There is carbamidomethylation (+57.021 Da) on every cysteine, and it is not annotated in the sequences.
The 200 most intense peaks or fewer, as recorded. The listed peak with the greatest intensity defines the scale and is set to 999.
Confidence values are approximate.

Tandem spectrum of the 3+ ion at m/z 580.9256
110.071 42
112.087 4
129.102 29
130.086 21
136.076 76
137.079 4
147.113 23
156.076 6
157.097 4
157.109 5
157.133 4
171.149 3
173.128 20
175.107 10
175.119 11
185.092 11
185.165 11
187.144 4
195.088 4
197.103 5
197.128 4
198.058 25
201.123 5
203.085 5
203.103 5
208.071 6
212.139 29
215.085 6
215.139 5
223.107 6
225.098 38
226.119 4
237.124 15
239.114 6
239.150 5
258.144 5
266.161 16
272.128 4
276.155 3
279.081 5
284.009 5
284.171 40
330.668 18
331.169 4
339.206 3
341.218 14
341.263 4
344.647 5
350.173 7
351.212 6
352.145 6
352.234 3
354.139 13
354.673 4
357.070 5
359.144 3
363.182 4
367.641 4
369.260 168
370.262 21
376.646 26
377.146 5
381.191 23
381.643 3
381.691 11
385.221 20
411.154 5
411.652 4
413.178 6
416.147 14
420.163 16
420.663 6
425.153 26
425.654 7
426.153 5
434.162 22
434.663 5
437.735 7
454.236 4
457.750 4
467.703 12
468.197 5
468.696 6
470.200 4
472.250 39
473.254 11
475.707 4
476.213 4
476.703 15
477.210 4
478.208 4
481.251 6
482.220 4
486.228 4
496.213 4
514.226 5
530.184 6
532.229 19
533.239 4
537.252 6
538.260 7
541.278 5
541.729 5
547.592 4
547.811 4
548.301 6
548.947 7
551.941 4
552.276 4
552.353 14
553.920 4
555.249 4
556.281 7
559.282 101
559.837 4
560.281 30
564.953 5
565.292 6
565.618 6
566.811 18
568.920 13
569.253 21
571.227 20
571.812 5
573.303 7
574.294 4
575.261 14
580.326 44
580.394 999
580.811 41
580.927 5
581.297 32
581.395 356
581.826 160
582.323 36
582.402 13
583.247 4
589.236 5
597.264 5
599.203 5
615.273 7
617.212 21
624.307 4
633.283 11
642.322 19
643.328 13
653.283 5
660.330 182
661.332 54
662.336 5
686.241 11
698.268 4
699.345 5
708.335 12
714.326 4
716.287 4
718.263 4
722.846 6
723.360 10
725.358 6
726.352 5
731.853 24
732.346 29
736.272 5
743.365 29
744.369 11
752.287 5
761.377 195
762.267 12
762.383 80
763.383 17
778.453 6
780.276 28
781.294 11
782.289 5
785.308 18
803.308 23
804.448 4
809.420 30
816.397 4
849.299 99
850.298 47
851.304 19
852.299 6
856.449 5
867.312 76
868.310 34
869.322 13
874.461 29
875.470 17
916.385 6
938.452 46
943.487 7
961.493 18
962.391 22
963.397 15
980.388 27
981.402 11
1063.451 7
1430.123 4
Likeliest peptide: M(ox)MHGGSYSLTTSSTHK
ID confidence: 0.60
Other contenders: MM(ox)HGGSYSLTTSSTHK (0.40)
Localization is not certain.
Protein match: Ras-related protein Rab-40B (RAB40B, Q12829)
Protein positions: 235-250
Measured neutral mass: 1739.755 Da
Peak annotations, taking the likeliest candidate: {"110.071": "Imm-H", "129.102": "y1-H2O", "130.086": "y1-NH3", "136.076": "Imm-Y", "137.079": "Imm-Y isotope", "147.113": "y1", "173.128": "int(SL-CO)", "175.107": "int(TT-CO)", "185.092": "int(TT-H2O)", "187.144": "int(LT-CO)", "195.088": "int(HG)", "197.128": "int(LT-H2O)", "201.123": "int(SL)", "203.103": "int(TT)", "215.085": "b2-CH4SO", "215.139": "int(LT)", "239.114": "int(TH)", "266.161": "y2-H2O", "279.081": "b2", "284.171": "y2", "330.668": "y6^2", "331.169": "y6^2 isotope", "352.145": "b3-CH4SO", "381.191": "y7^2", "381.691": "y7^2 isotope", "385.221": "y3", "413.178": "int(SSTH)", "425.153": "b8-H2O^2", "425.654": "b8-H2O^2 isotope", "426.153": "b8-H2O^2 2nd isotope", "434.162": "b8^2", "434.663": "b8^2 isotope", "437.735": "y8^2", "454.236": "y4-H2O", "472.250": "y4", "473.254": "y4 isotope", "481.251": "y9^2", "530.184": "b5", "541.278": "y5-H2O", "559.282": "y5", "560.281": "y5 isotope", "580.927": "parent^3", "599.203": "b6-H2O", "617.212": "b6", "642.322": "y6-H2O", "643.328": "y6-H2O isotope", "660.330": "y6", "661.332": "y6 isotope", "662.336": "y6 2nd isotope", "722.846": "y14-H2O^2", "731.853": "y14^2", "743.365": "y7-H2O", "744.369": "y7-H2O isotope", "752.287": "a7", "761.377": "y7", "762.267": "b7-H2O", "762.383": "y7 isotope", "763.383": "y7 2nd isotope", "780.276": "b7", "803.308": "b8-CH4SO", "849.299": "b8-H2O", "850.298": "b8-H2O isotope", "851.304": "b8-H2O 2nd isotope", "852.299": "b8-H2O 3rd isotope", "856.449": "y8-H2O", "867.312": "b8", "868.310": "b8 isotope", "874.461": "y8", "875.470": "y8 isotope", "943.487": "y9-H2O", "961.493": "y9", "962.391": "b9-H2O", "963.397": "b9-H2O isotope", "980.388": "b9"}

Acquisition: The sample under study is from Homo sapiens. Digest: trypsin. The fragmentation method was HCD.